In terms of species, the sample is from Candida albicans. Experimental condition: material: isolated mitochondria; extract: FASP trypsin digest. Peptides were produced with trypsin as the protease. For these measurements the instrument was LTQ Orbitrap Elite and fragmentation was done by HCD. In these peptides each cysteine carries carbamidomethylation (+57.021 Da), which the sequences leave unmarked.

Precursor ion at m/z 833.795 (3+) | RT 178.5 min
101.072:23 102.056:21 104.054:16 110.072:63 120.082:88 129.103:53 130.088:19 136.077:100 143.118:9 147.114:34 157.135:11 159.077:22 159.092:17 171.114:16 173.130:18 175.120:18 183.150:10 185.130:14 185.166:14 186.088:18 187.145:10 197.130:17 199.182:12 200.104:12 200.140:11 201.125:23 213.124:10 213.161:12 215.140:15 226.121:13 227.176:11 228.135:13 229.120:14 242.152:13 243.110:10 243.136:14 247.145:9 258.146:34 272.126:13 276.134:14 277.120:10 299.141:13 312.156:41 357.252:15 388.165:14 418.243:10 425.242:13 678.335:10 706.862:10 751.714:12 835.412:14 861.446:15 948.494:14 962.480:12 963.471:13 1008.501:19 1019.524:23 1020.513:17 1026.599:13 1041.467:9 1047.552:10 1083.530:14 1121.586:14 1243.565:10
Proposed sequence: KVPQFDVLVIGGGAVGTGTAVDAATR - 60%; or none of these - 40%
Precursor neutral mass: 2498.363 Da
Fragment matches: 175.120 y1 | 418.243 y4 | 861.446 y9 | 962.480 y10 | 1019.524 y11 | 1026.599 b9 | 101.072 Q immonium | 120.082 F immonium